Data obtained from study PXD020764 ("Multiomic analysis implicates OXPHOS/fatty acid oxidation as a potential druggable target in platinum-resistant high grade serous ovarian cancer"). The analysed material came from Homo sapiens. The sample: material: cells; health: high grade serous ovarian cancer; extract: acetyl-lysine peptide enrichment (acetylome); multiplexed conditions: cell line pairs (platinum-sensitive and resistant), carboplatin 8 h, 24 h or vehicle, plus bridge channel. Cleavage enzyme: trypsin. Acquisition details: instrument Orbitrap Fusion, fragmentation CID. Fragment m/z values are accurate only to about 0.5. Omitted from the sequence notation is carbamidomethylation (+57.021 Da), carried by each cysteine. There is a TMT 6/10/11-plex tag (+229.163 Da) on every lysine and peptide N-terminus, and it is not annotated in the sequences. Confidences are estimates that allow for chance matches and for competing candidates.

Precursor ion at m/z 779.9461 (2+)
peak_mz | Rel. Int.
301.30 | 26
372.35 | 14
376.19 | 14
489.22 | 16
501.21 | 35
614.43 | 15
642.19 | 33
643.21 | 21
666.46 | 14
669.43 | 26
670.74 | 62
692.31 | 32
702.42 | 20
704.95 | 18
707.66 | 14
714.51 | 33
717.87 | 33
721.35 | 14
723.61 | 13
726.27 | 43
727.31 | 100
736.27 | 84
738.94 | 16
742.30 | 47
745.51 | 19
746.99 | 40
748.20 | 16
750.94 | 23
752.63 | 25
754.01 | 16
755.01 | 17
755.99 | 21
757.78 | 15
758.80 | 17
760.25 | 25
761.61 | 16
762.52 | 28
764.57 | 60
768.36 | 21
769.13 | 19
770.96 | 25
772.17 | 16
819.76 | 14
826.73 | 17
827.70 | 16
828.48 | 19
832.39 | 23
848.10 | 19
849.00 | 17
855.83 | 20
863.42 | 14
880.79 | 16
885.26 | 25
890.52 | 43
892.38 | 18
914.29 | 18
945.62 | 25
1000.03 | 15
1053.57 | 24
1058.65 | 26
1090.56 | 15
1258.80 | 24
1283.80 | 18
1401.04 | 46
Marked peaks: 301.30 = b1 | 372.35 = b2 | 489.22 = y4-17 | 501.21 = b3 | 614.43 = b4 | 669.43 = y5 | 727.31 = b5 | 770.96 = p-18^2 | 832.39 = y6 | 890.52 = b6 | 945.62 = y7 | 1053.57 = b7 | 1058.65 = y8 | 1258.80 = y10
Rank 1: AAEILYYFALR - confident, 99%
PTMs: only the fixed ones
Chemical formula: C73[13C]4H116N15[15N]O18
Monoisotopic mass: 1557.8758 Da
Precursor error: +1.2 ppm
Share of listed intensity explained: 26%
Backbone bonds with an ion: 7 of 10
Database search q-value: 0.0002
Protein: Alpha-mannosidase 2 (MAN2A1, Q16706)
Position in protein: 527-537
Taxon: Homo sapiens
Neutral mass: 1557.878 Da
Order taken from the database: F8-R11